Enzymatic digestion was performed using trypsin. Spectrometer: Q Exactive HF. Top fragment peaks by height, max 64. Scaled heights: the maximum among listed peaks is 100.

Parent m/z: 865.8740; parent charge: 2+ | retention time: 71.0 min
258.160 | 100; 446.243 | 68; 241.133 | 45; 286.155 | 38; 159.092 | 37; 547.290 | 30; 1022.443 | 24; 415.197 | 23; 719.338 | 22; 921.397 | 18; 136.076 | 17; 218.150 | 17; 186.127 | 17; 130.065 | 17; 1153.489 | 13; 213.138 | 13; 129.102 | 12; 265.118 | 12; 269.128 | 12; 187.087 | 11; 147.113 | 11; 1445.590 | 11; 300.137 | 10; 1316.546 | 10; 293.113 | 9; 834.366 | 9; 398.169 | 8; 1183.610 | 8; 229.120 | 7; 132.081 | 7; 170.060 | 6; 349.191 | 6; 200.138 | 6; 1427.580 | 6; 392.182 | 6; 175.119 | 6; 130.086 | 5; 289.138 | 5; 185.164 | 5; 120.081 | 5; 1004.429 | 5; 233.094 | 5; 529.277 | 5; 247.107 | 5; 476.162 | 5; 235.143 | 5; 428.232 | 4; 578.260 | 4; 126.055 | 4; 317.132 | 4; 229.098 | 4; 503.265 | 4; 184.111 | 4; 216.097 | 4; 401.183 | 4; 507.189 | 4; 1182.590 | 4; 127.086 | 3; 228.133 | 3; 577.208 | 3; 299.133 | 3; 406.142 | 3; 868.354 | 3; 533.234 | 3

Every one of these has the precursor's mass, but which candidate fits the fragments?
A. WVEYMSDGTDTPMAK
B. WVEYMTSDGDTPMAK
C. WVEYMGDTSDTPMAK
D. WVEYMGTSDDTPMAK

Which one? B, WVEYMTSDGDTPMAK. Matched b and y ions stand at 12 for A, 15 for B, 12 for C and 12 for D.

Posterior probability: 0.99
Labelled peaks: y1-H2O 129.102; y1-NH3 130.086; imm(Y) 136.076; y1 147.113; imm(W) 159.092; y2-H2O 200.138; y2 218.150; PM internal 229.098; MT internal 233.094; a2 258.160; EY-CO internal 265.118; b2 286.155; EY internal 293.113; PMA internal 300.137; y3 349.191; VEY internal 392.182; TPMA internal 401.183; b3 415.197; y4-H2O 428.232; y4 446.243; y5-H2O 529.277; y5 547.290; b4 578.260; y7 719.338; y8 834.366; y9 921.397; y10-H2O 1004.429; y10 1022.443; y11 1153.489; y12 1316.546; y13-H2O 1427.580; y13 1445.590